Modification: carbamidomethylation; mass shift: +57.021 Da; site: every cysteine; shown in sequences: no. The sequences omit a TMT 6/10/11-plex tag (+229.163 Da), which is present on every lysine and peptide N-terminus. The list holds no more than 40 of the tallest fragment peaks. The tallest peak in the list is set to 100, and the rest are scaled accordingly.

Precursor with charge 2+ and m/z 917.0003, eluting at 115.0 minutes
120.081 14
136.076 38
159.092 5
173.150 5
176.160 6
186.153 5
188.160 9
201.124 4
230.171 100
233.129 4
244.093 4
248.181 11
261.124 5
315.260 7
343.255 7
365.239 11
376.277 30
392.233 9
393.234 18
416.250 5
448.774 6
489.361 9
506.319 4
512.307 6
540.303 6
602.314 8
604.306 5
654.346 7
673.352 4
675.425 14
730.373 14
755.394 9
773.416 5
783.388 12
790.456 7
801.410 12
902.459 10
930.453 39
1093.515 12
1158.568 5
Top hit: YFNEFLDGELK, 99%
Modified residues: only the fixed ones
Theoretical neutral mass: 1831.9762 Da
Matched intensity: 69%
Bonds covered: 9 of 10
Protein match: Exocyst complex component 5 (Exoc5, Q3TPX4)
Taxon: Mus musculus
Order taken from the database: G8-E9
Marked peaks: 230.171 is tag ion, 930.453 is b5, 136.076 is Imm-Y, 376.277 is y1, 393.234 is b1, 120.081 is Imm-F, 675.425 is y4, 783.388 is b4, 365.239 is a1, 902.459 is a5, 489.361 is y2, 755.394 is a4, 654.346 is b3, 790.456 is y5, 540.303 is b2, 512.307 is a2, 1158.568 is b7, 244.093 is NE internal

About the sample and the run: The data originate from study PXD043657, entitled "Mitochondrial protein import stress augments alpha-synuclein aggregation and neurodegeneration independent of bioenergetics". Sampled organism(s): Mus musculus. The protease here was trypsin. The instrument in this experiment was Orbitrap Fusion Lumos.